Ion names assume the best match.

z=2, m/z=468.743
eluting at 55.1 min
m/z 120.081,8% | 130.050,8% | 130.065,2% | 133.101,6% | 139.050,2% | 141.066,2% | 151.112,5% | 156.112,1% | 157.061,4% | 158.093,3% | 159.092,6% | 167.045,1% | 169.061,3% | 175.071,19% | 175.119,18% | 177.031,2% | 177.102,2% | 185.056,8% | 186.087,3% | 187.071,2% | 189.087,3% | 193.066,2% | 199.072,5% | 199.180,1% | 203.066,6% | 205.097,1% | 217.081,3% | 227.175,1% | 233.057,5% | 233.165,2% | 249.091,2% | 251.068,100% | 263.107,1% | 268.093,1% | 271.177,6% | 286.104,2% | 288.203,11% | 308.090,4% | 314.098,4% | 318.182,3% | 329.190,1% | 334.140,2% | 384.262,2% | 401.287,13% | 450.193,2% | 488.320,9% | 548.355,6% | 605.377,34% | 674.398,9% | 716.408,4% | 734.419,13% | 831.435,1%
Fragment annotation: 120.081 imm. F, 158.093 y1-17, 169.061 internal EG-18, 175.071 a2, 175.119 y1, 177.102 internal GF-28, 185.056 b2-18, 187.071 internal EG, 189.087 internal SE-28, 199.072 internal SE-18, 199.180 internal II-28, 203.066 b2, 205.097 internal GF, 217.081 internal SE, 227.175 internal II, 271.177 y2-17, 288.203 y2, 314.098 b3-18, 318.182 internal GFI, 334.140 internal EGF, 384.262 y3-17, 401.287 y3, 548.355 y4, 605.377 y5, 716.408 y6-18, 734.419 y6
Call: DSEGFIIR
Estimated probability: 99%
Other candidates: n/a
Modifications: none
Formula: C41H65N11O14
Bond coverage: 6 of 7

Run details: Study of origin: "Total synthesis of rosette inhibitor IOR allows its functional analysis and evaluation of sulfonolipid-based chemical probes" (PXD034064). Protease used: trypsin.